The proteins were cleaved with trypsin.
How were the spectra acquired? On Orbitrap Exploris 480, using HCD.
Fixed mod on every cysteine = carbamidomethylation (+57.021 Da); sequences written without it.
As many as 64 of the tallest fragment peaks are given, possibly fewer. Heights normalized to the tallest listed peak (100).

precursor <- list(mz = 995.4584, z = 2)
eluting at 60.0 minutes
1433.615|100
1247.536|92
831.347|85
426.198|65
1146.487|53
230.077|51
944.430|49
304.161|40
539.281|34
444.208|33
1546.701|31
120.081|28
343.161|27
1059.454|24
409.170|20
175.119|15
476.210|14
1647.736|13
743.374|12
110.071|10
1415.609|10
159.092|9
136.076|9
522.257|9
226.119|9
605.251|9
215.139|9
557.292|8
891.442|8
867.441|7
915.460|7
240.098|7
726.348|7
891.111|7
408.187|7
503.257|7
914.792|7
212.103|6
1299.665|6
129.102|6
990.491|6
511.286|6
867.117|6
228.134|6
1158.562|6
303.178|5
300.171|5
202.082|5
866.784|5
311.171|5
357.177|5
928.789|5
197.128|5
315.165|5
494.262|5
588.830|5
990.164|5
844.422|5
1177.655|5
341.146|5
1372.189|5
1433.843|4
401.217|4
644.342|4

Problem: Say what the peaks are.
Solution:
y12+: 1433.615
y11+: 1247.536
y7+: 831.347
b4-H2O+: 426.198
y10+: 1146.487
b2+: 230.077
y8+: 944.430
y2+: 304.161
b5-H2O+: 539.281
b4+: 444.208
y13+: 1546.701
b3+: 343.161
y9+: 1059.454
y1+: 175.119
y4+: 476.210
y14+: 1647.736
b6+: 743.374
y12-H2O+: 1415.609
imm W: 159.092
y5+: 605.251
internal LT: 215.139
b5+: 557.292
b6-NH3+: 726.348
internal NL: 228.134
internal LW: 300.171
a2+: 202.082
internal LT-H2O: 197.128
a3+: 315.165
b7+: 844.422
internal TLW: 401.217

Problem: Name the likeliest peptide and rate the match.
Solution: DNLTLWTSDLPEEGDER - high, 99%

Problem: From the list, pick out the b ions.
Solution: b2, b3, b4, b5, b6 and b7.

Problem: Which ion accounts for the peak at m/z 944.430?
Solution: The signal at m/z 944.430 is annotated y8+: the last 8 residues (LPEEGDER), charge 1+.

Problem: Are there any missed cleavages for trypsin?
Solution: It has none.